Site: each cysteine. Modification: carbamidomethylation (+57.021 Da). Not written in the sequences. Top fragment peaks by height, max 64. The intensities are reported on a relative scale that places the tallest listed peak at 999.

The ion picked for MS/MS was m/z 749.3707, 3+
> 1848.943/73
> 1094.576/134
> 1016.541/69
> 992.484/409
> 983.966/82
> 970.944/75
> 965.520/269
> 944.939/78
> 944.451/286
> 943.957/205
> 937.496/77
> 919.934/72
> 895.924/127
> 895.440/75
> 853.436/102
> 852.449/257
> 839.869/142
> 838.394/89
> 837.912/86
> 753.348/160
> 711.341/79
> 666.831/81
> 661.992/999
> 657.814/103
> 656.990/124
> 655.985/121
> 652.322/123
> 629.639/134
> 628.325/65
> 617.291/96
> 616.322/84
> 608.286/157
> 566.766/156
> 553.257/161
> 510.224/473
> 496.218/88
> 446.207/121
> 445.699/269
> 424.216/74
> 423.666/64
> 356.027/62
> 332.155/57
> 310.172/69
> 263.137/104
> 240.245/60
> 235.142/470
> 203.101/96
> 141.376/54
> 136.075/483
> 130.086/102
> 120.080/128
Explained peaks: y2 +YK = 310.172, y3 +N = 424.216, y4 +E = 553.257, y5 +V = 652.322, y7 +TV = 852.449, y8 +L = 965.520, y9 +E = 1094.576, y10(2+) +H = 616.322, y15(2+) = 895.440, y16(2+) +P = 943.957, y16(3+) = 629.639, y17(2+) +P = 992.484, y17(3+) = 661.992, b2 +YV = 263.137, y1-NH3 = 130.086, y17-NH3(2+) = 983.966, a2 = 235.142, immonium Y = 136.075, y16(2+)+i = 944.451
Peptide call: YVPPNDDTIHELTVVENYK
Confidence: 0.99
Elemental formula: C101H152N24O34 | Error: -0.0 ppm | Matched intensity: 56% | Protein: BTB domain-containing protein (CELE_F15B10.3, O44167) | Location: 95-113 | Precursor neutral mass: 2245.090 Da

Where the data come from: Sampled organism(s): Caenorhabditis elegans. Digestion: trypsin. Acquired on Orbitrap Exploris 480 with HCD.